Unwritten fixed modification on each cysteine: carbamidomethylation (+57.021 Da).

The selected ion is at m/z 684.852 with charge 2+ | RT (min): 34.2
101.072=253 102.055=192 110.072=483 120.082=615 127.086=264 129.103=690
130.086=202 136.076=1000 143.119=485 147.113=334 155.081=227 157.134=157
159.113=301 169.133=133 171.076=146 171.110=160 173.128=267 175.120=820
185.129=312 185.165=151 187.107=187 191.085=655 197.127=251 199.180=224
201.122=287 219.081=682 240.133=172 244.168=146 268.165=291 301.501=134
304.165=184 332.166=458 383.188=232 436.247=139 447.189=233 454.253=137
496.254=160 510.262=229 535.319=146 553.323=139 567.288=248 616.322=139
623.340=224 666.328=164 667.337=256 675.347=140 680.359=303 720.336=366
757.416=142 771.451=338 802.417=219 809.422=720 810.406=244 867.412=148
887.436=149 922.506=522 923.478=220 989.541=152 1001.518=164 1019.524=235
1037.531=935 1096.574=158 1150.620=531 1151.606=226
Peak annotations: none
Top hit: none found
Neutral mass: 1367.689 Da

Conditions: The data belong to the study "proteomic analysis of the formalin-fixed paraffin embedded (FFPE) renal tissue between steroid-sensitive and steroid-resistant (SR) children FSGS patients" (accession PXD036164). Derived from Homo sapiens. Sample conditions: material: kidney biopsy, formalin-fixed paraffin-embedded; clinical group: focal segmental glomerulosclerosis (children). The proteins underwent trypsin digestion. Peptides were fragmented with HCD and the spectra were recorded on Q Exactive HF.